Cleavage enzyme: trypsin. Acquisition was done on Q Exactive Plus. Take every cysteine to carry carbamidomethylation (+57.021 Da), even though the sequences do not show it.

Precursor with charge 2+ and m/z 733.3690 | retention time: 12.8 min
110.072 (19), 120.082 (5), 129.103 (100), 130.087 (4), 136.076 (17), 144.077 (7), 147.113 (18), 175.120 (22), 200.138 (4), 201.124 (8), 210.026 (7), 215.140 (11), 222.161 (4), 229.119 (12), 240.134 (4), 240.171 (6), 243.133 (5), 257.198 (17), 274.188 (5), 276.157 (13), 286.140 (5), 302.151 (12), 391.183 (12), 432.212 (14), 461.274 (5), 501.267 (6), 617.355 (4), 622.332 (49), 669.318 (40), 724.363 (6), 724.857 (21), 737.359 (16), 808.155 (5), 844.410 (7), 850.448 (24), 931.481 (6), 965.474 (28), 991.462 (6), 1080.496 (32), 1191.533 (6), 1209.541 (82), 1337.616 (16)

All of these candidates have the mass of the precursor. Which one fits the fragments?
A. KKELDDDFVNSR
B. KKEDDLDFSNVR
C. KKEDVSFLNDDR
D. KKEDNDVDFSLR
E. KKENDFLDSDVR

Candidate B. Count of matched b and y ions: 10 for A, 14 for B, 8 for C, 8 for D and 7 for E.

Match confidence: very strong, 99%
Ions assigned: 175.12 = y1, 274.19 = y2, 622.33 = y5, 737.36 = y6, 850.45 = y7, 965.47 = y8, 1080.50 = y9, 1209.54 = y10, 1337.62 = y11, 669.32 = y11++, 257.20 = b2, 501.27 = b4, 844.41 = b7, 991.46 = b8, 1191.53 = y10-H2O, 240.17 = b2-NH3, 724.36 = prec-H2O++, 724.86 = prec-NH3++, 201.12 = int. DL-CO, 229.12 = int. DL, 120.08 = imm(F)